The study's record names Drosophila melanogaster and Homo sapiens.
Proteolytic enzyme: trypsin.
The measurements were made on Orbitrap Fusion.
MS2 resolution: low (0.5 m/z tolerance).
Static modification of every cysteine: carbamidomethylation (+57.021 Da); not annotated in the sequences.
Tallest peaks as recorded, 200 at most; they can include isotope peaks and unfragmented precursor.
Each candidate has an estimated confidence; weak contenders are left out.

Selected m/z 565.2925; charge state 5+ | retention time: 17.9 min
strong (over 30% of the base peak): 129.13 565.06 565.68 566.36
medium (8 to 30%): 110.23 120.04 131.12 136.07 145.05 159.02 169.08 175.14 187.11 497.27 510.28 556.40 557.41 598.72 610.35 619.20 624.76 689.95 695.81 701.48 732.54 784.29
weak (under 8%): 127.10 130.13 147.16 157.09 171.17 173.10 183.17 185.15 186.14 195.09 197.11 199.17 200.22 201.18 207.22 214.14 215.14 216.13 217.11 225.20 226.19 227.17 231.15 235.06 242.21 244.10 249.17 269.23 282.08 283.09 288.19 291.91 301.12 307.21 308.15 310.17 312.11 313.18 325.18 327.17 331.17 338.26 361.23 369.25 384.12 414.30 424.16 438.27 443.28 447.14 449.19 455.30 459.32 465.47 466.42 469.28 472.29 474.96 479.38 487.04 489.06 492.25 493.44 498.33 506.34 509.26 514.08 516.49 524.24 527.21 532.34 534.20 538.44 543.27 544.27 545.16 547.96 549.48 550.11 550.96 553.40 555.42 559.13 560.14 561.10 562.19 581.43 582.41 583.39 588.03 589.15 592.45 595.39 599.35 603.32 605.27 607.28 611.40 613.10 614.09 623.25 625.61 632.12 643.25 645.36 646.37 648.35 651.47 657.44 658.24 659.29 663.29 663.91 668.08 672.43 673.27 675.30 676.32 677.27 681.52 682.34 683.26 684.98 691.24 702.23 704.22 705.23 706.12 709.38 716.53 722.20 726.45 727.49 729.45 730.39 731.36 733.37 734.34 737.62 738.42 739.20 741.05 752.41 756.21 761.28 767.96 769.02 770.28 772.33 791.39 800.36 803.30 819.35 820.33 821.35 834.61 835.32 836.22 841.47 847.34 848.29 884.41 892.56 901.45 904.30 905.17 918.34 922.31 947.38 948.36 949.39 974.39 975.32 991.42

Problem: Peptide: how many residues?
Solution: Peptide length = 25 residues.

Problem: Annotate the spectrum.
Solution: 110.23 -> Imm-H | 136.07 -> Imm-Y | 173.10 -> b(2) | 175.14 -> y(1) | 301.12 -> b(3) | 312.11 -> y(2) | 449.19 -> y(3) | 497.27 -> b(5) | 610.35 -> b(6) | 611.40 -> b(6) iso1 | 675.30 -> y(5) | 676.32 -> y(5) iso1 | 695.81 -> y(18)^3 | 847.34 -> y(7) | 848.29 -> y(7) iso1 | 948.36 -> y(8) | 949.39 -> y(8) iso1

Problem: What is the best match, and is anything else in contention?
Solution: TAKPVIQDDADGHLIYHTGDILHHR
Confidence in the match: 99%
Runners-up: none close

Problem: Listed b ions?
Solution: b2, b3, b5 and b6.

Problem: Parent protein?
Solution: Serine/threonine-protein kinase Doa (Doa, P49762, Drosophila melanogaster), residues 454 to 478; the same sequence is also encoded elsewhere (other genes: 2).

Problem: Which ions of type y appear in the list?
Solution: y1, y2, y3, y5, y7, y8 and y18.

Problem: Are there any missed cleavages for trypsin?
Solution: Zero.